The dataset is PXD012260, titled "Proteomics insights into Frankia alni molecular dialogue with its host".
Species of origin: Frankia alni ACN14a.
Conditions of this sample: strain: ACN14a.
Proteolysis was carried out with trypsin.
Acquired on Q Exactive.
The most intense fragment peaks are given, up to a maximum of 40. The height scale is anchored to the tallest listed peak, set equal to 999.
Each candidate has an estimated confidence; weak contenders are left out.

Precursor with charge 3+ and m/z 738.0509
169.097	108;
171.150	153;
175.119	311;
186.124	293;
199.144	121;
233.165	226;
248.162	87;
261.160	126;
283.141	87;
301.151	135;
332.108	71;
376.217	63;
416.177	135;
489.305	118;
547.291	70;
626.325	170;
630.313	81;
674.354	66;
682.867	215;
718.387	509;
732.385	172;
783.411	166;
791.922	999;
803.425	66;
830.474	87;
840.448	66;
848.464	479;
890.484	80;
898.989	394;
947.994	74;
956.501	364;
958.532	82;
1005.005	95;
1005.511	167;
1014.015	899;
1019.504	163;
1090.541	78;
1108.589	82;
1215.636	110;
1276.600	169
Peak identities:
175.119 → y1 +R
547.291 → y9++
626.325 → y11++ +SA
682.867 → y12++ +L
718.387 → y13++ +A
791.922 → y14++ +F
848.464 → y15++ +L
898.989 → y16++ +T
956.501 → y17++ +D
1014.015 → y18++ +D
186.124 → b2 +GK
301.151 → b3 +D
416.177 → b4 +D
630.313 → b6 +TL
674.354 → y12-NH3++
947.994 → y17-NH3++
1005.005 → y18-H2O++
1005.511 → y18-NH3++
169.097 → b2-NH3
283.141 → b3-H2O
332.108 → int. DDT
Proposed sequence: GKDDTLFALSAGHVQFGHRR
Probability correct: 0.99
Modified residues: none
Chemical formula: C97H150N32O28
Mass error: +0.5 ppm
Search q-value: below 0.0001
Organism: Frankia alni
Probable co-eluting peptide: FLEQQNQVLQTK, 2+, precursor 738.40. Ions: y2 248.162, b2 261.160, y3 376.217, y4 489.305, y7 830.474, y8 958.532, y10 1215.636